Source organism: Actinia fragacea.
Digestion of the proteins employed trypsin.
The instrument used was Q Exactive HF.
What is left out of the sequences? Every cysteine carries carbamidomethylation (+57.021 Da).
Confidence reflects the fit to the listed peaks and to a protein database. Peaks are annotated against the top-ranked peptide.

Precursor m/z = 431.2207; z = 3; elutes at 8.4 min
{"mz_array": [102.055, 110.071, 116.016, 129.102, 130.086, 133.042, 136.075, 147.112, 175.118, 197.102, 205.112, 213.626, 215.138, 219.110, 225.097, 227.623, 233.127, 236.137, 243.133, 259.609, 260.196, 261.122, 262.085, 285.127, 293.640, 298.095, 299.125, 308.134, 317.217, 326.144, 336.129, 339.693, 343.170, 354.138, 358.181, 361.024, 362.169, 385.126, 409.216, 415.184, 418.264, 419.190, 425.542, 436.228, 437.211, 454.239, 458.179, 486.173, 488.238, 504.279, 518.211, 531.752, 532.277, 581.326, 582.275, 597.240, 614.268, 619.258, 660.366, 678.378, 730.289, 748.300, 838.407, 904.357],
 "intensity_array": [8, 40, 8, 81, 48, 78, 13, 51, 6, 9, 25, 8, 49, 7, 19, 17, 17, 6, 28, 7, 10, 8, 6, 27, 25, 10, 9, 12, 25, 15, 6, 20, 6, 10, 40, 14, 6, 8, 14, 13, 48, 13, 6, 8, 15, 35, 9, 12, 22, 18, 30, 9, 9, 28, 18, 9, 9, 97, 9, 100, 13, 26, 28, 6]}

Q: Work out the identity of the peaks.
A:
110.071 → Imm-H
129.102 → y1-H2O
130.086 → y1-NH3
133.042 → Imm-C(cam)
136.075 → Imm-Y
147.112 → y1
197.102 → int SH-CO
219.110 → b4-NH3^2
225.097 → int SH
227.623 → b4^2
233.127 → int PY-CO
260.196 → y2
261.122 → int PY
298.095 → int HC
299.125 → b5-NH3^2
308.134 → int TSH-H2O
317.217 → y3
326.144 → int TSH
339.693 → y6^2
362.169 → int PYT
385.126 → int SHC
418.264 → y4
419.190 → int PYTG
425.542 → precursor-NH3^3
436.228 → b4-H2O
437.211 → b4-NH3
454.239 → b4
486.173 → int TSHC
488.238 → y8^2
531.752 → y9^2
532.277 → int PYTGL
581.326 → y5
582.275 → y10^2
597.240 → b5-NH3
614.268 → b5
660.366 → y6-H2O
678.378 → y6
838.407 → y7

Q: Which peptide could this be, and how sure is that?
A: KTSHCPYTGLK 99%

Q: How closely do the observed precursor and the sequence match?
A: The expected m/z is 431.2203, making the error +0.9 ppm.